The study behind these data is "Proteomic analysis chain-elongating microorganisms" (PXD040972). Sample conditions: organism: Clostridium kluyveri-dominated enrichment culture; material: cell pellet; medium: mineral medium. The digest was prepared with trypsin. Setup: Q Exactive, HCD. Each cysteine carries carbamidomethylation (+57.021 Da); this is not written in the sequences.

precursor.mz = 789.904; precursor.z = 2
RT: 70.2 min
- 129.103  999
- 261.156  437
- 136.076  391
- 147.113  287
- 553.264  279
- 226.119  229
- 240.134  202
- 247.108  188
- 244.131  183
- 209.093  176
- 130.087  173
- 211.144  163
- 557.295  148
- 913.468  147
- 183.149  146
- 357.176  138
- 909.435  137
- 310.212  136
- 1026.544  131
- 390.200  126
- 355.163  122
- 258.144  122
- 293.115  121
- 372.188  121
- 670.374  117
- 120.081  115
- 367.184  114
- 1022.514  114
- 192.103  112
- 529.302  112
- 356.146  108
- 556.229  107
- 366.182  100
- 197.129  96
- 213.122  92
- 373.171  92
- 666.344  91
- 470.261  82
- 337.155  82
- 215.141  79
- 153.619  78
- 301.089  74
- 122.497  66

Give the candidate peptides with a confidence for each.
1. KEDALLNEIYENK: secure

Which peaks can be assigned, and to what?
mz,ion
129.103,y1-H2O
130.087,y1-NH3
136.076,imm Y
147.113,y1
240.134,b2-H2O
244.131,y2-NH3
258.144,b2
261.156,y2
293.115,internal YE
355.163,b3-H2O
356.146,b3-NH3
357.176,internal LNE
372.188,y3-H2O
373.171,b3
390.200,y3
470.261,internal LLNE
529.302,a5
553.264,y4
557.295,b5
666.344,y5
670.374,b6
909.435,y7
913.468,b8
1022.514,y8
1026.544,b9

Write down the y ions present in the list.
y1, y2, y3, y4, y5, y7 and y8.

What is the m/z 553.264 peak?
You are looking at y4 at m/z 553.264, which corresponds to the last 4 residues (YENK), charge 1+.